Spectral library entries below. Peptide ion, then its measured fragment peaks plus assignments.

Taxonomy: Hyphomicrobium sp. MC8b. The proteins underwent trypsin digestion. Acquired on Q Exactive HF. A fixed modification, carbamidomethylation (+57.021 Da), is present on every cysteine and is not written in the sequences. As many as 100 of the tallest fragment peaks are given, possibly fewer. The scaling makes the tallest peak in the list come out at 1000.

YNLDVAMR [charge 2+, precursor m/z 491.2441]
70.066	266
72.081	187 (imm. V)
74.061	13
84.045	44
84.081	127
86.097	354 (imm. L/I)
87.055	13 (imm. N)
88.040	19 (imm. D)
91.055	14
101.071	17
102.055	17
104.053	58 (imm. M)
110.071	252
112.087	39 (imm. R-NH3)
115.087	50
116.071	15
119.049	41
120.081	110
129.102	130
130.065	13
130.087	23
130.097	12
136.076	1000 (imm. Y)
141.102	11
143.118	38 (internal VA-CO)
147.044	15
147.113	40
157.108	14 (y1-H2O)
157.133	17
158.092	81 (y1-NH3)
159.076	52
169.097	15
171.076	47
171.113	10 (internal VA)
173.128	34
174.069	18
175.090	18 (internal AM-CO)
175.119	297 (y1)
183.112	13
183.149	15
185.128	10
187.108	33 (internal DV-CO)
191.081	19
197.129	11
200.139	40 (internal NL-CO)
201.123	39 (internal LD-CO)
203.085	12 (internal AM)
204.136	10
205.097	13
209.103	18
215.102	19 (internal DV)
223.156	18
228.134	13 (internal NL)
229.119	12 (internal LD)
231.097	18
233.091	201
250.119	36 (a2)
261.087	77 (b2-NH3)
278.113	161 (b2)
286.140	40 (internal DVA)
289.131	81 (y2-NH3)
306.160	43 (y2)
312.177	37
322.185	15
328.187	17 (internal LDV)
343.161	10 (internal NLD)
346.174	66
359.237	11
360.171	49 (y3-NH3)
367.689	12
377.195	103 (y3)
384.130	13
476.264	269 (y4)
526.276	33
591.291	202 (y5)
597.318	66
704.375	105 (y6)
734.353	11
801.392	13 (y7-NH3)
818.411	52 (y7)
Confidence in the match: firm, 99%